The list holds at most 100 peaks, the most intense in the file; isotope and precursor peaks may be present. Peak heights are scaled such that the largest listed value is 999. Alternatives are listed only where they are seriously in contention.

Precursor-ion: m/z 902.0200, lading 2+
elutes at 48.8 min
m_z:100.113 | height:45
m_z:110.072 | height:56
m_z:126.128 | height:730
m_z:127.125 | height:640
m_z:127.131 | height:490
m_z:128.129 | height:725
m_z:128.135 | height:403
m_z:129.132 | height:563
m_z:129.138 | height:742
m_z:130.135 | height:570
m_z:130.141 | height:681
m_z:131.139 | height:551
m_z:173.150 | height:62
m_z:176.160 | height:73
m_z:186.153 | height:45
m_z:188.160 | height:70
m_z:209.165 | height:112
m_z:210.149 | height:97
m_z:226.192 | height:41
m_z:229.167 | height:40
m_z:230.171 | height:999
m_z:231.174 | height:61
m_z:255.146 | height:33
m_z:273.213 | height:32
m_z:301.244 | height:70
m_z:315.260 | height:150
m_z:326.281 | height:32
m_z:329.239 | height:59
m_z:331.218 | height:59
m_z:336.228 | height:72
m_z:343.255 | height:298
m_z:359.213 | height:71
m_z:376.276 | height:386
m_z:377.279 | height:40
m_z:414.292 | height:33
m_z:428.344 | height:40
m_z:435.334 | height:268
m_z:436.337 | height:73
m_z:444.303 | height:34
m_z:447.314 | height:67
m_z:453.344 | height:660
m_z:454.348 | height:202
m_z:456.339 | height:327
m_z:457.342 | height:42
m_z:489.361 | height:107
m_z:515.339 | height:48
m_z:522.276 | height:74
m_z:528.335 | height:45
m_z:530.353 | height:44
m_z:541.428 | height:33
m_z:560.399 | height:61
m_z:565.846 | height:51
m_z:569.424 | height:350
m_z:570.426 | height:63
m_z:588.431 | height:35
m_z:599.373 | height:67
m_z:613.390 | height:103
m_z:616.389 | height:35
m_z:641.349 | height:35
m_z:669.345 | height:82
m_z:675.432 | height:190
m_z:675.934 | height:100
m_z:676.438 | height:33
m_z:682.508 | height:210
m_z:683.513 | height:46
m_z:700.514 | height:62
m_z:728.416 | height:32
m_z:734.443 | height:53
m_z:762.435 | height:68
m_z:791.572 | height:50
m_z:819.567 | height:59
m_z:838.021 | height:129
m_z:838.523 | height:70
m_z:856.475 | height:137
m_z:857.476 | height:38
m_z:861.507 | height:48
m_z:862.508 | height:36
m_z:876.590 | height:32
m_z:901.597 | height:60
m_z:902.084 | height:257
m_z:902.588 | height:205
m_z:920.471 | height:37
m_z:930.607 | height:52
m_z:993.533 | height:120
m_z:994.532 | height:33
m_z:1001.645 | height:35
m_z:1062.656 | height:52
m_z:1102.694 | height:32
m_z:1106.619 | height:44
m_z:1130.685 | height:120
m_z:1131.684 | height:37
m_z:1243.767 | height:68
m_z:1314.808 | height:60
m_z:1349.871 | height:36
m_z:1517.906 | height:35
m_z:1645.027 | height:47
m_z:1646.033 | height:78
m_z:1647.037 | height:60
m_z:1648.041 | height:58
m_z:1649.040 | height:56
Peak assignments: 376.276 y1 +K(tmt); 447.314 y2 +A; 343.255 b1 +(tmt)-L; 456.339 b2 +L; 569.424 b3 +L; 682.508 b4 +L; 819.567 b5 +H; 876.590 b6 +G; 1062.656 b8 +AD; 530.353 y3-64; 920.471 y7-64; 315.260 a1; 428.344 a2; 541.428 a3; 791.572 a5; 110.072 imm(H); 230.171 intact tag; 126.128 tag reporter; 127.125 tag reporter; 127.131 tag reporter; 128.129 tag reporter; 128.135 tag reporter; 129.132 tag reporter; 129.138 tag reporter; 130.135 tag reporter; 130.141 tag reporter; 131.139 tag reporter; 231.174 intact tag M+1; 377.279 y1 M+1; 457.342 b2 M+1; 570.426 b3 M+1; 683.513 b4 M+1
Putative peptide: (tmt)-LLLLHGADM(ox)M(ox)AK(tmt) (99%)
Mods: a TMT 6/10/11-plex tag on the N-terminus, oxidation on M9, oxidation on M10 and a TMT 6/10/11-plex tag on K12
Chemical formula: C74[13C]8H141N17[15N]2O21S2
Error: +3.0 ppm
Share of listed intensity explained: 63%
Bond coverage: 9 of 11
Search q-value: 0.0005
Source protein: Ankyrin repeat domain-containing protein 2 (Ankrd2, Q9WV06)
Precursor neutral mass: 1802.025 Da
Order not shown by the fragments: A7-D8
Probable co-eluting peptide: (tmt)-LK(tmt)TEAEIALK(tmt) (2+, m/z 902.09): 489.361 y2; 560.399 y3; 700.514 b2; 930.607 b4; 1001.645 b5; 1130.685 b6; 1243.767 b7; 1314.808 b8

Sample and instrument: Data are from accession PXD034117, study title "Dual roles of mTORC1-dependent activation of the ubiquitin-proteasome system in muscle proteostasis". The sample analysed here came from Mus musculus. Conditions of this sample: material: skeletal muscle. The proteins were cleaved with trypsin. The spectra were recorded on Q Exactive HF.